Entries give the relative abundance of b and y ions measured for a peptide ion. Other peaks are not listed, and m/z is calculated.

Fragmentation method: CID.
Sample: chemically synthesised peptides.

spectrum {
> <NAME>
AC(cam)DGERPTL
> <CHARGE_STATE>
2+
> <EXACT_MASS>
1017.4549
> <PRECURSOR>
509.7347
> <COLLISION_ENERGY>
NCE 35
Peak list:
232.075:27 (b2)
233.150:4 (y2)
308.177:1 (y5++)
330.202:27 (y3)
345.137:1 (b6++)
347.102:15 (b3)
393.664:4 (b7++)
394.201:1 (y7++)
404.123:3 (b4)
444.187:43 (b8++)
474.216:27 (y8++)
486.303:26 (y4)
533.166:7 (b5)
615.346:5 (y5)
672.367:34 (y6)
689.267:33 (b6)
786.320:1 (b7)
787.394:100 (y7)
887.368:3 (b8)
947.425:1 (y8)
}

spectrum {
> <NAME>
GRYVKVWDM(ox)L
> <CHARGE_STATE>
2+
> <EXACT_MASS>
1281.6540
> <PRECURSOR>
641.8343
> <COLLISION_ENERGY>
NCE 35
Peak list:
214.130:6 (b2)
279.137:46 (y2)
352.216:4 (b6++)
377.193:7 (b3)
394.164:36 (y3)
404.207:2 (y6++)
445.256:13 (b7++)
453.741:4 (y7++)
476.262:49 (b4)
502.769:75 (b8++)
535.273:11 (y8++)
576.287:41 (b9++)
580.244:52 (y4)
604.357:74 (b5)
613.324:12 (y9++)
679.312:15 (y5)
703.425:100 (b6)
807.407:18 (y6)
889.504:63 (b7)
906.475:6 (y7)
1004.531:87 (b8)
1069.539:9 (y8)
}

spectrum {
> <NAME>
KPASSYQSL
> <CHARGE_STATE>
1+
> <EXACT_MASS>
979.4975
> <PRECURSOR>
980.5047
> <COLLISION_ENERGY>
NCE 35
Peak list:
297.192:3 (b3)
347.193:4 (y3)
384.224:6 (b4)
471.256:12 (b5)
510.256:4 (y4)
634.320:70 (b6)
684.320:12 (y6)
755.357:20 (y7)
762.378:100 (b7)
849.410:81 (b8)
852.410:79 (y8)
}

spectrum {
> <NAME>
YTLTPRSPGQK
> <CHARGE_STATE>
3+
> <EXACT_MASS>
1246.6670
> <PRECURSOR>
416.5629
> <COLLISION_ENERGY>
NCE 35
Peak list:
138.089:1 (y2++)
147.113:1 (y1)
215.126:1 (y4++)
258.642:1 (y5++)
265.118:13 (b2)
275.171:1 (y2)
332.193:1 (y3)
336.693:1 (y6++)
366.706:1 (b6++)
378.202:1 (b3)
385.219:7 (y7++)
429.246:1 (y4)
435.743:11 (y8++)
479.250:1 (b4)
487.259:1 (b9++)
492.285:100 (y9++)
516.278:1 (y5)
542.809:20 (y10++)
551.288:1 (b10++)
576.303:1 (b5)
672.379:1 (y6)
732.404:1 (b6)
769.432:1 (y7)
819.436:1 (b7)
870.479:1 (y8)
973.510:1 (b9)
}

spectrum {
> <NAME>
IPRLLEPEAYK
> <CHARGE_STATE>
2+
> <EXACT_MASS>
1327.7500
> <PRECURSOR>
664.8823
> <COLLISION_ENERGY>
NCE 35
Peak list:
211.144:1 (b2)
297.210:1 (b5++)
304.158:1 (y5++)
310.176:29 (y2)
367.245:4 (b3)
381.213:30 (y3)
410.258:2 (b7++)
425.221:1 (y7++)
474.779:3 (b8++)
480.329:4 (b4)
510.256:16 (y4)
510.298:16 (b9++)
559.814:15 (y9++)
591.830:11 (b10++)
593.413:18 (b5)
607.309:76 (y5)
608.340:41 (y10++)
722.456:100 (b6)
736.351:6 (y6)
819.509:3 (b7)
849.435:4 (y7)
948.551:55 (b8)
962.519:12 (y8)
1019.588:81 (b9)
1118.620:2 (y9)
1182.652:51 (b10)
1215.673:1 (y10)
}

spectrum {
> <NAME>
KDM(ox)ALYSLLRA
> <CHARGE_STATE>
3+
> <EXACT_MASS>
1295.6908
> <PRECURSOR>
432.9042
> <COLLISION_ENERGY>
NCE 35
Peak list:
231.604:1 (b4++)
236.666:5 (y4++)
361.713:23 (y6++)
369.678:11 (b6++)
391.165:9 (b3)
413.194:13 (b7++)
453.774:59 (y8++)
472.324:1 (y4)
526.278:19 (b9++)
527.292:22 (y9++)
559.356:85 (y5)
575.286:100 (b5)
584.805:3 (y10++)
722.420:24 (y6)
738.349:32 (b6)
825.381:14 (b7)
835.504:1 (y7)
906.541:1 (y8)
938.465:2 (b8)
}

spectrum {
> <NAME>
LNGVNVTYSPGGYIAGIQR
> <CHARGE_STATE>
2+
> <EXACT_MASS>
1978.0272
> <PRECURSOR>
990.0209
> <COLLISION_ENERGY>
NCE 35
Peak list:
285.156:1 (b3)
303.178:2 (y2)
384.224:1 (b4)
416.262:1 (y3)
473.283:8 (y4)
498.267:2 (b5)
516.285:1 (y10++)
544.320:10 (y5)
559.801:1 (y11++)
597.336:6 (b6)
641.333:1 (y12++)
657.404:8 (y6)
691.857:1 (y13++)
698.383:3 (b7)
741.391:1 (y14++)
798.412:3 (y15++)
820.468:3 (y7)
847.947:1 (y16++)
861.446:12 (b8)
876.457:3 (y17++)
877.489:4 (y8)
933.479:1 (y18++)
934.510:4 (y9)
948.479:13 (b9)
1031.563:100 (y10)
1045.531:1 (b10)
1102.553:1 (b11)
1118.595:92 (y11)
1159.574:1 (b12)
1281.659:40 (y12)
1322.638:3 (b13)
1382.706:68 (y13)
1435.722:6 (b14)
1481.775:11 (y14)
1506.759:6 (b15)
1563.780:1 (b16)
1595.818:15 (y15)
1676.864:4 (b17)
1694.886:1 (y16)
1751.907:1 (y17)
1804.923:3 (b18)
}